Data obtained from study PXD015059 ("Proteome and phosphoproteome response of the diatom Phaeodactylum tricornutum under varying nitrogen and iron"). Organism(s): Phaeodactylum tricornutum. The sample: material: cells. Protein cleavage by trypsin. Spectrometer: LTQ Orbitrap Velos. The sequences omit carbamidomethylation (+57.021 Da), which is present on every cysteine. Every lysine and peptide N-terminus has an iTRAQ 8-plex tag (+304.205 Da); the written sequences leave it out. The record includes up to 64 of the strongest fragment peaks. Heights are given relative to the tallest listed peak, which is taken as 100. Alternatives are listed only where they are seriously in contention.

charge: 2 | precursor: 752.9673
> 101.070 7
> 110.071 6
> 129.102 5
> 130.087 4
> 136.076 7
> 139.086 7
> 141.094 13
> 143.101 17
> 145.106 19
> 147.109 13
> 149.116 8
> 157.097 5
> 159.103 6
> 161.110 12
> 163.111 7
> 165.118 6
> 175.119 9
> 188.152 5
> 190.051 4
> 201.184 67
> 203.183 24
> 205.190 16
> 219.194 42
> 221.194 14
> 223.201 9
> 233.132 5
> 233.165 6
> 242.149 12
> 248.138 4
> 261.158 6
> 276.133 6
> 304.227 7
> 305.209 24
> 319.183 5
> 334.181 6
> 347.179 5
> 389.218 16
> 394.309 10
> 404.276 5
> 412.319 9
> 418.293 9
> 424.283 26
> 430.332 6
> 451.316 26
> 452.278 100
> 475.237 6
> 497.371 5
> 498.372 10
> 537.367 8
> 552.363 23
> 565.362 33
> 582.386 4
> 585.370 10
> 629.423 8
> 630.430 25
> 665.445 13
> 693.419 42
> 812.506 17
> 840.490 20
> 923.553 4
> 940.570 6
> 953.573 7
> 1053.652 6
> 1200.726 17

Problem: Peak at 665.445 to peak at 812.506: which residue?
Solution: The step is 147.061; phenylalanine (F) has residue mass 147.068 and matches it.

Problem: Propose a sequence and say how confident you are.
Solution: FIQFLTK [0.99]

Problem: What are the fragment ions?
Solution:
immonium Q: 101.070
whole tag: 305.209
int. IQF: 389.218
a(1): 424.283
y(1): 451.316
b(1): 452.278
a(2): 537.367
y(2): 552.363
b(2): 565.362
y(3): 665.445
b(3): 693.419
y(4): 812.506
b(4): 840.490
y(5)-NH3: 923.553
y(5): 940.570
b(5): 953.573
y(6): 1053.652